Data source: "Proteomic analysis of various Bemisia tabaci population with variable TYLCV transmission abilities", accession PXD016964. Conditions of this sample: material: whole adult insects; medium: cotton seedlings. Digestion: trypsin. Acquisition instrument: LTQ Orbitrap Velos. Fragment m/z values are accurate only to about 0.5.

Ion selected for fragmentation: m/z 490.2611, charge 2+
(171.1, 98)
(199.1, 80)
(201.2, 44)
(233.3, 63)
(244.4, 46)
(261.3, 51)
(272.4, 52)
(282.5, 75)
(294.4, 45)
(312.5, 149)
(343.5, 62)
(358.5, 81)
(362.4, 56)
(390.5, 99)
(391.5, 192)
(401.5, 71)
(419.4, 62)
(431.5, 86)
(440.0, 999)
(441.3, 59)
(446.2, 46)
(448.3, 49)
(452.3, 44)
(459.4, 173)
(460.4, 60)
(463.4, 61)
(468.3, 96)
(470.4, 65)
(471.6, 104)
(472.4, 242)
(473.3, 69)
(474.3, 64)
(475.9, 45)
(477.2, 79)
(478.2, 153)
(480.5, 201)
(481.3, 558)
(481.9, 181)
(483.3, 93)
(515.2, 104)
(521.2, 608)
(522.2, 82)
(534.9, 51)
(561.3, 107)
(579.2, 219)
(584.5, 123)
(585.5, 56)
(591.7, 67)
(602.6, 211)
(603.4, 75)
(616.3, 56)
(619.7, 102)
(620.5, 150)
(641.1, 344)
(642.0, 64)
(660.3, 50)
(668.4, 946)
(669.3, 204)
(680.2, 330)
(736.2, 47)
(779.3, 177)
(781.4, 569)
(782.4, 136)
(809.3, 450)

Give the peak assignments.
244.4 → y2 +PK
521.2 → y4 +YN
261.3 → y4²⁺
668.4 → y5 +F
781.4 → y6 +L
391.5 → y6²⁺
440.0 → y7²⁺ +P
199.1 → b2 +TP
459.4 → b4 +LF
441.3 → b4-H2O
171.1 → a2
481.3 → precursor-H2O²⁺
460.4 → b4 M+1
522.2 → y4 M+1
669.3 → y5 M+1
782.4 → y6 M+1

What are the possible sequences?
TPLFYNPK
How sure: very likely

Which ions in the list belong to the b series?
b2 and b4.

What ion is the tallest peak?
Peak m/z 440.0 -> y7²⁺: the last 7 residues (PLFYNPK), charge 2+.

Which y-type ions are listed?
y2, y4, y5, y6 and y7.